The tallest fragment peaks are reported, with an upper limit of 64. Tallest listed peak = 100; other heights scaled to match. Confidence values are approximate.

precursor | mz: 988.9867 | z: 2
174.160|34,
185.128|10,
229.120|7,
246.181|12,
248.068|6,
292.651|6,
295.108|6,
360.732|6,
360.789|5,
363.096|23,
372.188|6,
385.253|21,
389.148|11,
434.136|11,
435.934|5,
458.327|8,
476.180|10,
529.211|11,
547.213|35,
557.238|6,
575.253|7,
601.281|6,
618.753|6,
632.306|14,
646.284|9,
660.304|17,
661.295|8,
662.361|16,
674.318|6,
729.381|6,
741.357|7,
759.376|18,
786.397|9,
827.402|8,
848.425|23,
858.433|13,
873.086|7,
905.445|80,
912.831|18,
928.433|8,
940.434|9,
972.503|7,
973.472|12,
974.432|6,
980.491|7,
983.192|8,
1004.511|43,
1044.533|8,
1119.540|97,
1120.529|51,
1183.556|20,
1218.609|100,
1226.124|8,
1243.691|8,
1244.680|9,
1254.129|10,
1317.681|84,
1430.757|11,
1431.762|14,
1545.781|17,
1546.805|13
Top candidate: LASC(cam)DIVVDVGGEYNPLR [0.99]
Chemical formula: C85H137N23O29S | Precursor mass error: -4.3 ppm | Intensity explained: 67% | Bonds covered: 11 of 17 | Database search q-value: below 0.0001 | From protein: MYG1 exonuclease isoform X1 (Myg1, G3HV49) | Position in protein: 85-102 | Protein's organism: Cricetulus griseus | Precursor neutral mass: 1975.959 Da | Order taken from the database: L1-A2, S3-C4, G12-E13, Y14-N15, P16-R18
Marked peaks: 1218.61: y11, 1119.54: y10, 1317.68: y12, 905.45: y8, 1004.51: y9, 547.21: b5, 848.43: y7, 363.10: internal-SC(cam)D, 385.25: y3, 759.38: b7, 660.30: b6, 1545.78: y14, 662.36: y5, 1431.76: y13 isotope, 632.31: a6, 858.43: b8, 973.47: b9, 389.15: internal-C(cam)DI, 529.21: b5-H2O, 1430.76: y13, 434.14: internal-ASC(cam)D, 476.18: internal-SC(cam)DI, 185.13: b2, 980.49: parent-NH3++, 741.36: b7-H2O, 229.12: internal-DI, 248.07: internal-SC(cam)

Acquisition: The sample is from Cricetulus griseus. Experimental condition: strain: CHO-K1 (monoclonal antibody producing); material: cells; medium: SFM-II; treatment: temperature shift to 31 °C. Proteolytic enzyme: trypsin. Measured on Orbitrap Eclipse (HCD).